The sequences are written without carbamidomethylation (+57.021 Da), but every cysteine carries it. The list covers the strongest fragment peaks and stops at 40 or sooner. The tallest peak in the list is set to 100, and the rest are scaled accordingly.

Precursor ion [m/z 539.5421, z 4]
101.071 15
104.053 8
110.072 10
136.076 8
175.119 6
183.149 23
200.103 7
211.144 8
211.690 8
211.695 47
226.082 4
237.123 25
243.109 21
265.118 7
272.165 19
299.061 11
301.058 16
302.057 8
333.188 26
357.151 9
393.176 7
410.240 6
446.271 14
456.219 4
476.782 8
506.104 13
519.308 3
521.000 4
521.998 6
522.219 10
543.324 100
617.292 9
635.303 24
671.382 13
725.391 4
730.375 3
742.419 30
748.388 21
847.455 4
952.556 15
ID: TYQELLVNQNPIAQPLASR - 99%
Modifications: none | Calculated mass: 2154.1433 Da | Intensity explained: 76% | Bonds covered: 13 of 18 | Species: Homo sapiens | Precursor neutral mass: 2154.139 Da | Order not fixed by the main ion series: T1-Y2, N8-N10, P11-I12, A17-S18
Peak annotations:
101.071 15 "Q immonium"
104.053 8 "unknown"
110.072 10 "unknown"
136.076 8 "Y immonium"
175.119 6 "y_1+"
183.149 23 "int PI-CO"
200.103 7 "int AQ"
211.144 8 "int PI"
211.690 8 "unknown"
211.695 47 "unknown"
226.082 4 "unknown"
237.123 25 "a_2+"
243.109 21 "int NQ"
265.118 7 "b_2+"
272.165 19 "y_5++"
299.061 11 "unknown"
301.058 16 "unknown"
302.057 8 "unknown"
333.188 26 "y_3+"
357.151 9 "int NQN"
393.176 7 "b_3+"
410.240 6 "int PIAQ"
446.271 14 "y_4+"
456.219 4 "int VNQN"
476.782 8 "y_9++"
506.104 13 "unknown"
519.308 3 "unknown"
521.000 4 "unknown"
521.998 6 "unknown"
522.219 10 "b_4+"
543.324 100 "y_5+"
617.292 9 "b_5-H2O+"
635.303 24 "b_5+"
671.382 13 "y_6+"
725.391 4 "y_7-NH3+"
730.375 3 "b_6-H2O+"
742.419 30 "y_7+"
748.388 21 "b_6+"
847.455 4 "b_7+"
952.556 15 "y_9+"

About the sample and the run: The sample comes from Homo sapiens. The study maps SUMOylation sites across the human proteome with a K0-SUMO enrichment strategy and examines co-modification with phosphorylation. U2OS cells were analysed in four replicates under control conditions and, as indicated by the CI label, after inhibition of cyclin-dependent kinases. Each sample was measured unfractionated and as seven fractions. Conditions of this sample: strain: U2OS; material: cells; extract: SUMO-modified peptides enriched; method: Q Exactive HF, fractionated; fraction: fraction 5. Peptides were produced with trypsin as the protease. Peptides were fragmented with HCD.